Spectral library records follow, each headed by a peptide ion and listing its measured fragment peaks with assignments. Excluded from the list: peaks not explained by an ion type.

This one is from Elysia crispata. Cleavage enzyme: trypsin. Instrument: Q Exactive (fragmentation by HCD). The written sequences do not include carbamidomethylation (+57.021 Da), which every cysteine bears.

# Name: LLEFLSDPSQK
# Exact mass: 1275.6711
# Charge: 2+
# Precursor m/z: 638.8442
101.071 : 17 imm(Q)
102.055 : 24 imm(E)
120.081 : 80 imm(F)
129.102 : 64 y1-18
130.086 : 20 y1-17
147.113 : 23 y1
199.180 : 91 a2
227.175 : 62 b2
356.219 : 12 b3
372.189 : 14 LEF-18 internal
390.204 : 16 LEF internal
459.257 : 100 y4
503.294 : 17 b4
661.311 : 21 y6
774.398 : 16 y7
921.462 : 22 y8
1050.497 : 13 y9
$$$$
How sure: 99%

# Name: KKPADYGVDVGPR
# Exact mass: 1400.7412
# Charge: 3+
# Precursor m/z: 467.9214
129.102 : 100 b2(2+)
136.076 : 86 imm(Y)
175.119 : 27 y1
272.174 : 11 y2
312.167 : 8 y3-17
329.193 : 15 y3
428.263 : 24 y4
543.289 : 44 y5
$$$$
How sure: 99%

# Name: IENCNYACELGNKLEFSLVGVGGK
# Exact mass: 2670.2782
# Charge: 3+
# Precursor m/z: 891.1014
186.124 : 16 y2-18
215.139 : 100 a2
243.133 : 59 b2
261.156 : 81 y3
357.178 : 34 b3
360.226 : 27 y4
403.164 : 17 CEL internal
417.246 : 87 y5
516.320 : 24 y6
629.399 : 22 y7
716.435 : 40 y8
863.497 : 52 y9
939.498 : 17 y18(2+)
992.555 : 29 y10
1069.533 : 27 y20-17(2+)
1105.628 : 38 y11
$$$$
How sure: 99%